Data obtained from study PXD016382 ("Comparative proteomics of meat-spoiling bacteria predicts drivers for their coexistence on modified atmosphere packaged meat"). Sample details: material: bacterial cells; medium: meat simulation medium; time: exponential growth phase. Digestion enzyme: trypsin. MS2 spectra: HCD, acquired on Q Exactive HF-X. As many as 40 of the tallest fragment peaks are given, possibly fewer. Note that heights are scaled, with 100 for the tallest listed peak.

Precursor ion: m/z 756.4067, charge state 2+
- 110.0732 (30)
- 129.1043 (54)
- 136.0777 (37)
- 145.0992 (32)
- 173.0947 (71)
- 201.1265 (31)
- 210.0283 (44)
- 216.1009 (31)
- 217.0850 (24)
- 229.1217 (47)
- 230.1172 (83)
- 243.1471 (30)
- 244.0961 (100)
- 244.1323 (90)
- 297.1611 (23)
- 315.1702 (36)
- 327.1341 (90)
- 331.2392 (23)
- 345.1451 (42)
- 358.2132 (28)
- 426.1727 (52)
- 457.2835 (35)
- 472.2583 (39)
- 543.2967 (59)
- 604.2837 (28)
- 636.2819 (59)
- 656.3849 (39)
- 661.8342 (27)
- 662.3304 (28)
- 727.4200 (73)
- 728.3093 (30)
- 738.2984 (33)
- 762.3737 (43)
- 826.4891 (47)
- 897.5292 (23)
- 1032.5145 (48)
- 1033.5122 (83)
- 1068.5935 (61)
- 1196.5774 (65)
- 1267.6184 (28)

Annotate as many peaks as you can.
a2 = 216.1009, y2 = 230.1172, b2 = 244.0961, b3-H2O = 327.1341, b3 = 345.1451, y3 = 358.2132, y4 = 472.2583, y5 = 543.2967, y6 = 656.3849, y7 = 727.4200, y8 = 826.4891, y9 = 897.5292, y11 = 1068.5935

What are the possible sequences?
NETVGNAVALANKPN (near certain)

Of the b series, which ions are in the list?
b2 and b3.

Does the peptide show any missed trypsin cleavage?
None.

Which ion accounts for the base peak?
m/z 244.0961 = b2; the first 2 residues (NE), charge 1+.

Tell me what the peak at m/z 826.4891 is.
At m/z 826.4891 the ion is y8, which denotes the last 8 residues (VALANKPN), charge 1+.